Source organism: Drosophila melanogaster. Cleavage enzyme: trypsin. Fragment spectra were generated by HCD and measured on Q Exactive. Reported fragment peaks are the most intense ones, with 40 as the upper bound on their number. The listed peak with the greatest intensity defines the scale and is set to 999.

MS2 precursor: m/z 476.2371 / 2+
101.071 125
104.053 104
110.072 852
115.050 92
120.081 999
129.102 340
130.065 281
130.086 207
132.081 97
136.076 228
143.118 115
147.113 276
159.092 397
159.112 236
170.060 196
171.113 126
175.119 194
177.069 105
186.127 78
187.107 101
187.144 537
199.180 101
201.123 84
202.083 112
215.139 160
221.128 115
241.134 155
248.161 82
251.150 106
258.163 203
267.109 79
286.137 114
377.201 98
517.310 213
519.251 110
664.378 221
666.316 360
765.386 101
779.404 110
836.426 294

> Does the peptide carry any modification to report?
No, none.

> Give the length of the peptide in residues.
The peptide is 8 residues long.

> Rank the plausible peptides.
WVFGETGR
Confidence: 99%

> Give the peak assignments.
175.119 y1, 519.251 y5, 666.316 y6, 765.386 y7, 258.163 a2, 120.081 F immonium, 159.092 W immonium

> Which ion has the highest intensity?
m/z 120.081 represents F immonium, namely the immonium ion of phenylalanine.

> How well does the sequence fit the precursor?
From the calculated m/z, 476.2378, an error of -1.4 ppm follows.

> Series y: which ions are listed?
y1, y5, y6 and y7.

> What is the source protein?
Dolichyl-diphosphooligosaccharide--protein glycosyltransferase 48 kDa subunit (Ost48, Q24319), residues 280 to 287.